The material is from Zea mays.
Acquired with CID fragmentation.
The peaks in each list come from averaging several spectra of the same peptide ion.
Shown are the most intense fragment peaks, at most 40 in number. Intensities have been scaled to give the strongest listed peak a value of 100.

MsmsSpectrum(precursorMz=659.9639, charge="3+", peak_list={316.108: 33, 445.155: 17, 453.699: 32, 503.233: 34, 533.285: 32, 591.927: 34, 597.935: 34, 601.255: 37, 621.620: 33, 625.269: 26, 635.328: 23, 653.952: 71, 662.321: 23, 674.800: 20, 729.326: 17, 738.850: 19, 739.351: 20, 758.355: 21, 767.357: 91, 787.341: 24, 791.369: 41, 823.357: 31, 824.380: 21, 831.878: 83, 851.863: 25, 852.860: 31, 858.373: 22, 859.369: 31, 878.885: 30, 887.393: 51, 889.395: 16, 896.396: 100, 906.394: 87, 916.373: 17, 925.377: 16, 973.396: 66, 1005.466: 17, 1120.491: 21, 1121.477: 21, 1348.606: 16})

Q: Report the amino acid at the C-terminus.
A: Lysine, symbol K.

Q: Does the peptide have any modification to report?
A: No, none to report.

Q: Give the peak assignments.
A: 316.108 b(3), 445.155 b(4), 453.699 y(7)^2, 503.233 y(8)^2, 533.285 y(4), 597.935 y(15)^3, 621.620 y(16)^3, 625.269 y(10)^2, 653.952 precursor-H2O^3, 662.321 y(5), 674.800 y(11)^2, 729.326 b(7), 738.850 y(12)^2, 739.351 y(12)^2 isotope, 758.355 y(13)-H2O^2, 767.357 y(13)^2, 787.341 b(14)^2, 791.369 y(6), 823.357 y(14)-NH3^2, 831.878 y(14)^2, 851.863 b(15)^2, 858.373 b(8), 887.393 y(15)-H2O^2, 896.396 y(15)^2, 906.394 y(7), 916.373 b(16)^2, 973.396 b(9), 1005.466 y(8), 1120.491 y(9), 1121.477 y(9) isotope, 1348.606 y(11)

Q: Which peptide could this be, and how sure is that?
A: DAEEGKVEDVDEEKEEK, almost certain